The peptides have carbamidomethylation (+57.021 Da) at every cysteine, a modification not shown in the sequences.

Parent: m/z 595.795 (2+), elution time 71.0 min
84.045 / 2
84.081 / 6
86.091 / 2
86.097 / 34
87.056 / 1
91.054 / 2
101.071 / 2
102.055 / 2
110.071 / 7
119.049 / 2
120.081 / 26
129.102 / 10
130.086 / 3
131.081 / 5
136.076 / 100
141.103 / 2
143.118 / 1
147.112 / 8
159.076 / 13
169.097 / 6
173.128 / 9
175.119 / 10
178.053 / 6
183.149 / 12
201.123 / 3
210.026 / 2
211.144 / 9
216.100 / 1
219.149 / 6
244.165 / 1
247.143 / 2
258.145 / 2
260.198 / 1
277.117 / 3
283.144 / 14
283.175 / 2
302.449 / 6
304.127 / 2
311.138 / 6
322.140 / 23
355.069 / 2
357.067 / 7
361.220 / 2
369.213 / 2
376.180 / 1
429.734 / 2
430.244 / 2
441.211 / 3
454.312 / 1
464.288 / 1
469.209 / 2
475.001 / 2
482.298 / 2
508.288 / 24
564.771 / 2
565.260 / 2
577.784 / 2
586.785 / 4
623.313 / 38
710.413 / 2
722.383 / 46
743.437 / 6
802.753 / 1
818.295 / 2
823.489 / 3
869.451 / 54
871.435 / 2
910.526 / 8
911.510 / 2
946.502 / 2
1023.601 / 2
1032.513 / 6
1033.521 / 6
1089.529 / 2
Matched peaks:
* 175.119 = y1+
* 361.220 = y3+
* 508.288 = y4+
* 623.313 = y5+
* 722.383 = y6+
* 869.451 = y7+
* 1032.513 = y8+
* 1089.529 = y9+
* 159.076 = b2+
* 322.140 = b3+
* 469.209 = b4+
* 304.127 = b3-H2O+
* 131.081 = a2+
* 441.211 = a4+
* 586.785 = parent-H2O++
* 219.149 = int(FV-CO)
* 247.143 = int(FV)
* 283.144 = int(YF-CO)
* 311.138 = int(YF)
* 120.081 = immonium F
* 136.076 = immonium Y
* 1033.521 = y8+ isotope
Assignment: TGYFVDFSVR (0.99)
Molecular formula: C56H79N13O16
Calculated mass: 1189.5768 Da
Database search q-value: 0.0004
Peptide ends: one end was not made by the enzyme

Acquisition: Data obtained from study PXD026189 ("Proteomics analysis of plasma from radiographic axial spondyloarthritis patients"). Sample origin: Homo sapiens. The sample: material: depleted plasma; treatment: adalimumab; clinical group: axial spondyloarthritis, responder. The proteins were cleaved with trypsin. Spectrometer: Q Exactive HF.